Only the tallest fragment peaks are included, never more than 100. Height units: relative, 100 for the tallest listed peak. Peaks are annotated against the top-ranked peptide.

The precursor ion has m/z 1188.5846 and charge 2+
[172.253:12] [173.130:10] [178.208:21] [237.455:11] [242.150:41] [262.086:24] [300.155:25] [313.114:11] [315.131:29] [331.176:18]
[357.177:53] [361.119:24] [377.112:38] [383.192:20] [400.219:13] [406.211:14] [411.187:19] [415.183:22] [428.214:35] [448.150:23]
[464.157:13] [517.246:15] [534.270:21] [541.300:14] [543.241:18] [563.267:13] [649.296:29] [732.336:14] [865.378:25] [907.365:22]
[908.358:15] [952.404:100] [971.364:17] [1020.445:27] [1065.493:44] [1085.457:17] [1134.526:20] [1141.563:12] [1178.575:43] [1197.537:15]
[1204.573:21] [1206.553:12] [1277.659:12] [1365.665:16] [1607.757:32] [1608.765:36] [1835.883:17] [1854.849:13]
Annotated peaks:
  406.211 y3 +QMK
  534.270 y4 +Q
  649.296 y5 +D
  865.378 y7 +TD
  952.404 y8 +S
  1065.493 y9 +I
  1178.575 y10 +I
  1607.757 y15
  1835.883 y17 +DL
  242.150 b2 +IQ
  357.177 b3 +D
  428.214 b4 +A
  541.300 b5 +I
  517.246 y4-NH3
  411.187 b4-NH3
  400.219 a4
  300.155 int. DAI
  315.131 int. QDA
  415.183 int. DAID
  1608.765 y15+i
Candidate: IQDAIDLGADSVIISTDDQQMK
Confidence in the match: very high
Modifications: none
Calculated monoisotopic mass: 2375.1526 Da
Mass error: +0.9 ppm
Share of listed intensity explained: 56%
Bonds covered: 12 of 21
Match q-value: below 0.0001
Protein match: Alcohol dehydrogenase GroES domain protein (Fjoh_3293, A5FER6)
Protein positions: 214-235

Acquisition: The sample was prepared from Flavobacterium johnsoniae UW101. Sample conditions: strain: UW101; extract: SDS-PAGE gel bands, trypsin digest. Proteins were subjected to digestion with trypsin. Mass spectrometer used: Orbitrap Fusion Lumos.